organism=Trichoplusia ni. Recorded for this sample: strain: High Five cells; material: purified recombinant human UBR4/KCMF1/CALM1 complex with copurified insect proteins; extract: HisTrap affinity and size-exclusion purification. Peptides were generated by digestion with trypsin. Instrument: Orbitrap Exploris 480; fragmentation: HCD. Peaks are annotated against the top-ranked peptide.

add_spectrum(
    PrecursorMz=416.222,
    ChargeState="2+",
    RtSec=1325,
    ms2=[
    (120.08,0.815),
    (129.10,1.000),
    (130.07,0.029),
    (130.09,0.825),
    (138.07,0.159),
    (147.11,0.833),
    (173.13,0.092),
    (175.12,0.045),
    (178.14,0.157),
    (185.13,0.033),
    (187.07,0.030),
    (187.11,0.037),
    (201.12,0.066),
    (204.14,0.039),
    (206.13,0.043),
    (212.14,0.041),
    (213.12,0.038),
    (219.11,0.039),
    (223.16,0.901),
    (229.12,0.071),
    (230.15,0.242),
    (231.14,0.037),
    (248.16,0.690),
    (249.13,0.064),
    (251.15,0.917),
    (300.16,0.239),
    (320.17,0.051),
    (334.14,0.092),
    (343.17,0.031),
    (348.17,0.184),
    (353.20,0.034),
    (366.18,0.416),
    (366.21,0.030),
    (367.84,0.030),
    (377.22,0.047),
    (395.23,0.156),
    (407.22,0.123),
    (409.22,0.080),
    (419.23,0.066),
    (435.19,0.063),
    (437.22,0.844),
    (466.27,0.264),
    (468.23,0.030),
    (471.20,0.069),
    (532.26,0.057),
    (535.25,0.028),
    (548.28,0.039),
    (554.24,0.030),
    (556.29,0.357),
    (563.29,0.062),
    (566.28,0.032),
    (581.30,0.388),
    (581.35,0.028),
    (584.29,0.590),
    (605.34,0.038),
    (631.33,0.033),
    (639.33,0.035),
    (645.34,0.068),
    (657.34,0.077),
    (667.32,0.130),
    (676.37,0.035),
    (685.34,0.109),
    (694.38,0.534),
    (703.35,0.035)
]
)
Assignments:
147.11  y1
248.16  y2
395.23  y3
466.27  y4
581.30  y5
694.38  y6
251.15  b2
366.18  b3
437.22  b4
219.11  b4^2+
584.29  b5
685.34  b6
343.17  b6^2+
129.10  y1-H2O
130.09  y1-NH3
230.15  y2-H2O
231.14  y2-NH3
377.22  y3-H2O
563.29  y5-H2O
676.37  y6-H2O
348.17  b3-H2O
566.28  b5-H2O
667.32  b6-H2O
223.16  a2
409.22  a4
556.29  a5
657.34  a6
407.22  precursor-H2O^2+
187.07  int(DA)
201.12  int(LD-CO)
229.12  int(LD)
249.13  int(FT)
300.16  int(LDA)
334.14  int(DAF)
435.19  int(DAFT)
120.08  immonium F
Likeliest peptide: HLDAFTK
Certainty: almost certain, 99%
Mods: none
Backbone bonds with an ion: 6 of 6
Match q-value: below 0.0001
Measured neutral mass: 830.429 Da